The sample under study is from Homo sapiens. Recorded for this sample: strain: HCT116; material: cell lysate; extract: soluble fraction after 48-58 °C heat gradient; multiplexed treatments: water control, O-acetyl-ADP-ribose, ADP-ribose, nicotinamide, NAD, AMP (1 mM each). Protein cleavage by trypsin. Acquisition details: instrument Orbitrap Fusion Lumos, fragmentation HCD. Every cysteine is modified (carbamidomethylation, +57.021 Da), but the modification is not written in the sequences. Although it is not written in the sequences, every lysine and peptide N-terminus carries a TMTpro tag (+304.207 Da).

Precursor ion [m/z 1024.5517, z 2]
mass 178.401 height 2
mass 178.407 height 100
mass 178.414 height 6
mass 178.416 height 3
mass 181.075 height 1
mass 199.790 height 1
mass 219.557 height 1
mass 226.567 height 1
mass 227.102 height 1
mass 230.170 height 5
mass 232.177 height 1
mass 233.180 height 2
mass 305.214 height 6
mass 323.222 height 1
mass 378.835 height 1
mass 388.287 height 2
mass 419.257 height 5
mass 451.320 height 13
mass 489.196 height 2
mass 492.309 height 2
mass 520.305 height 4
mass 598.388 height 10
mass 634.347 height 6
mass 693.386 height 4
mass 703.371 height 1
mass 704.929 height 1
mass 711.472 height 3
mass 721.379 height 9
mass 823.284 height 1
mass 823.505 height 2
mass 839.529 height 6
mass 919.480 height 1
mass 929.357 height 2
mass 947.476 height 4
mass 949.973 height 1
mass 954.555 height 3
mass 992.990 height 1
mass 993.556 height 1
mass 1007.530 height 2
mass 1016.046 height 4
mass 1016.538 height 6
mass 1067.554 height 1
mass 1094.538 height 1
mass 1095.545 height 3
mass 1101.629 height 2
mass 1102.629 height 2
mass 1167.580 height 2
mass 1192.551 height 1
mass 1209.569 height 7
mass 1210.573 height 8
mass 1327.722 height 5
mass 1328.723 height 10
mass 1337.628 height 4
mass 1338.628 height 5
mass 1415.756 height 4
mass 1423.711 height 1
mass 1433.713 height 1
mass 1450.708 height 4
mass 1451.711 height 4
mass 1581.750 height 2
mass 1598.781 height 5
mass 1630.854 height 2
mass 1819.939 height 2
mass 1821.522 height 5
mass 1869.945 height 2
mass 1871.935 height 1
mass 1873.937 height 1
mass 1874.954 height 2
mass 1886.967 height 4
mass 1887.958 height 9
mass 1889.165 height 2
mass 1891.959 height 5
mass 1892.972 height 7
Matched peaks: 451.32 is y1 +K; 598.39 is y2 +F; 711.47 is y3 +L; 839.53 is y4 +Q; 954.56 is y5 +D; 1101.63 is y6 +F; 1327.72 is y8 +PE; 419.26 is b1 +N; 520.31 is b2 +T; 634.35 is b3 +N; 721.38 is b4 +S; 947.48 is b6 +PE; 1094.54 is b7 +F; 1209.57 is b8 +D; 1337.63 is b9 +Q; 1450.71 is b10 +L; 703.37 is b4-H2O; 1192.55 is b8-NH3; 492.31 is a2; 693.39 is a4; 919.48 is a6; 1016.05 is parent-NH3²⁺; 489.20 is internal PEFD; 305.21 is whole tag; 1102.63 is y6+i; 1210.57 is b8+i; 1338.63 is b9+i; 1451.71 is b10+i
ID: NTNSPEFDQLFK, secure
Mods: only the fixed ones; Elemental formula: C80[13C]14H144N18[15N]4O28; Calculated monoisotopic mass: 2047.0872 Da; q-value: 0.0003; Source protein: Coiled-coil and C2 domain-containing protein 1B (CC2D1B, Q5T0F9); Residues: 748-759; Organism: Homo sapiens